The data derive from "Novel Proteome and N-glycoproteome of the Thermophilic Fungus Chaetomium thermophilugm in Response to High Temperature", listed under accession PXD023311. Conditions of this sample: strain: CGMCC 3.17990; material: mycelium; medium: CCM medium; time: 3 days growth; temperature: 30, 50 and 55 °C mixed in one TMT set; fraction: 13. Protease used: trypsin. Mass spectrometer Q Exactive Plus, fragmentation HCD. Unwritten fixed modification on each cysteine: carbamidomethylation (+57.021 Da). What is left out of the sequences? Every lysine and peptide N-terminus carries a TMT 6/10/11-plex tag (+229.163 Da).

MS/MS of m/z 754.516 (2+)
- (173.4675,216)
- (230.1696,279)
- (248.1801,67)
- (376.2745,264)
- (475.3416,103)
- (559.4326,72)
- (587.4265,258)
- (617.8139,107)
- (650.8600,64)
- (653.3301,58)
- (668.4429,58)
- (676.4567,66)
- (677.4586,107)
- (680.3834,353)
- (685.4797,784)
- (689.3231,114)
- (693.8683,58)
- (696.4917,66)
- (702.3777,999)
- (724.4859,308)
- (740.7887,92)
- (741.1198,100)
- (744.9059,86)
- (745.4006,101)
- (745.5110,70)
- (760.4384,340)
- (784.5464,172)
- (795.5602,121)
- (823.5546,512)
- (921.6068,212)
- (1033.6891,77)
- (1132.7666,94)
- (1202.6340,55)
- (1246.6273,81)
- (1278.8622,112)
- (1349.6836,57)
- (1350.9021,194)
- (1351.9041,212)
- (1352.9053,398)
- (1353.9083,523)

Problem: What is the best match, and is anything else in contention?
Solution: KHVPIVK
Chance of being right: 0.99

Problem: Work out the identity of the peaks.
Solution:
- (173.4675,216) unassigned
- (230.1696,279) whole tag
- (248.1801,67) unassigned
- (376.2745,264) y1
- (475.3416,103) y2
- (559.4326,72) a1
- (587.4265,258) b1
- (617.8139,107) unassigned
- (650.8600,64) unassigned
- (653.3301,58) unassigned
- (668.4429,58) unassigned
- (676.4567,66) unassigned
- (677.4586,107) unassigned
- (680.3834,353) unassigned
- (685.4797,784) y4
- (689.3231,114) unassigned
- (693.8683,58) unassigned
- (696.4917,66) a2
- (702.3777,999) unassigned
- (724.4859,308) b2
- (740.7887,92) unassigned
- (741.1198,100) unassigned
- (744.9059,86) unassigned
- (745.4006,101) unassigned
- (745.5110,70) precursor-H2O++
- (760.4384,340) unassigned
- (784.5464,172) y5
- (795.5602,121) a3
- (823.5546,512) b3
- (921.6068,212) y6
- (1033.6891,77) b5
- (1132.7666,94) b6
- (1202.6340,55) unassigned
- (1246.6273,81) unassigned
- (1278.8622,112) unassigned
- (1349.6836,57) unassigned
- (1350.9021,194) unassigned
- (1351.9041,212) unassigned
- (1352.9053,398) unassigned
- (1353.9083,523) unassigned